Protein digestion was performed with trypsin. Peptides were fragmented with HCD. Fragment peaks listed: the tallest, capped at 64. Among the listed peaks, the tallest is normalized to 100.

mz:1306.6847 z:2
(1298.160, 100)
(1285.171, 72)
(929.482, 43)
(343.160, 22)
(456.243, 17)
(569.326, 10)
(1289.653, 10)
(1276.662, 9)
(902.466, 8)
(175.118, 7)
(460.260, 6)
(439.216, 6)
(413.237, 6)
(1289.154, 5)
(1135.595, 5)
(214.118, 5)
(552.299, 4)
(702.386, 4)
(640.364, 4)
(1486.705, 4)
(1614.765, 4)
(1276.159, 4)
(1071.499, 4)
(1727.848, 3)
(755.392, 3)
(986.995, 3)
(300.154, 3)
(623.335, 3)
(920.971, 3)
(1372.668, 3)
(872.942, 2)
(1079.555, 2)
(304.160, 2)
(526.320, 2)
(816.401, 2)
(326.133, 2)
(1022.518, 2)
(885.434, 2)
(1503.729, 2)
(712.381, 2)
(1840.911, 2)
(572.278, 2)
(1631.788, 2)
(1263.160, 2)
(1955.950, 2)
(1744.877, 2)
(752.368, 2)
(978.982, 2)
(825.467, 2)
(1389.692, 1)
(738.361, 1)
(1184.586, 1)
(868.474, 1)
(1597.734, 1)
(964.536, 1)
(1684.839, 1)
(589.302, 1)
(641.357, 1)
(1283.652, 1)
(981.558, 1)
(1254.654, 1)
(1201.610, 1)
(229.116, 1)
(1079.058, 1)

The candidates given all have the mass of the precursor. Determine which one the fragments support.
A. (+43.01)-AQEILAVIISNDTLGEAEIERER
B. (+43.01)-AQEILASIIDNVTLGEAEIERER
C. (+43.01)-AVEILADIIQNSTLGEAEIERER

C
The matched b and y ions number 7 for A, 7 for B and 27 for C.

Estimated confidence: 0.99
Fragment ions: 175.118: y1+, 304.160: y2+, 460.260: y3+, 589.302: y4+, 702.386: y5+, 902.466: y7+, 1201.610: y10+, 1389.692: y12+, 1503.729: y13+, 752.368: y13++, 1631.788: y14+, 816.401: y14++, 1744.877: y15+, 872.942: y15++, 929.482: y16++, 986.995: y17++, 1022.518: y18++, 1079.058: y19++, 1135.595: y20++, 214.118: b2+, 343.160: b3+, 456.243: b4+, 569.326: b5+, 640.364: b6+, 755.392: b7+, 868.474: b8+, 981.558: b9+, 572.278: y4-NH3+, 885.434: y7-NH3+, 1071.499: y9-NH3+, 1184.586: y10-NH3+, 1372.668: y12-NH3+, 1486.705: y13-NH3+, 1614.765: y14-NH3+, 1727.848: y15-NH3+, 920.971: y16-NH3++, 1955.950: y17-NH3+, 1298.160: prec-NH3++, 229.116: internal VE, 300.154: internal LAD, 413.237: internal ILAD, 1079.555: y19++ isotope